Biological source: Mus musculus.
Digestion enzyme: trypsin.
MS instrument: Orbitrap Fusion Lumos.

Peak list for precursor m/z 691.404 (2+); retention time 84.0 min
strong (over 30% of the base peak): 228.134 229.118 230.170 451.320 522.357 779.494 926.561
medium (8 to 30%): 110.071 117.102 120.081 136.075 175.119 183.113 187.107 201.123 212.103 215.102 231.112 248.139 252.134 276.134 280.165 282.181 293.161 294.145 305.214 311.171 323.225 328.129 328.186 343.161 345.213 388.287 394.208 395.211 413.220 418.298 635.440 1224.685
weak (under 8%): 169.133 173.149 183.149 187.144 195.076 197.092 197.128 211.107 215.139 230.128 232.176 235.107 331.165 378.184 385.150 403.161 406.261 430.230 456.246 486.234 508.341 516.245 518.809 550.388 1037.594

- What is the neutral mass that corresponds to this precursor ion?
  Multiplying (m/z − 1.00728) by 2 gives a neutral mass of 1380.793 Da.

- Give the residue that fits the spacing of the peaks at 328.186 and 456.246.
  Gap of 128.060 observed, consistent with residue mass 128.059 for glutamine (Q).

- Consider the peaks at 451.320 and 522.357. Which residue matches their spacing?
  The interval measures 71.037 and matches alanine (A), residue mass 71.037.

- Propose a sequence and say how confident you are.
  * LDVQFSGLAK[TMTpro] [0.99]

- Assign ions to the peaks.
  [(120.081, "immonium F"), (187.107, "internal-DV-CO"), (201.123, "a2"), (211.107, "b2-H2O"), (215.102, "internal-DV"), (228.134, "internal-VQ"), (229.118, "b2"), (235.107, "internal-FS"), (248.139, "internal-QF-CO"), (276.134, "internal-QF"), (305.214, "tag ion"), (328.186, "b3"), (343.161, "internal-DVQ"), (451.320, "y1"), (456.246, "b4"), (518.809, "y7-H2O 2+"), (522.357, "y2"), (635.440, "y3"), (779.494, "y5"), (926.561, "y6"), (1037.594, "y7-NH3")]

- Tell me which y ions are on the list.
  y1, y2, y3, y5 and y6.

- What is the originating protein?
  Filamin-A (Flna, Q8BTM8), residues 907 to 916.

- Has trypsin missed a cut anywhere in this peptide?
  None.

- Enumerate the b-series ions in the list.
  b2, b3 and b4.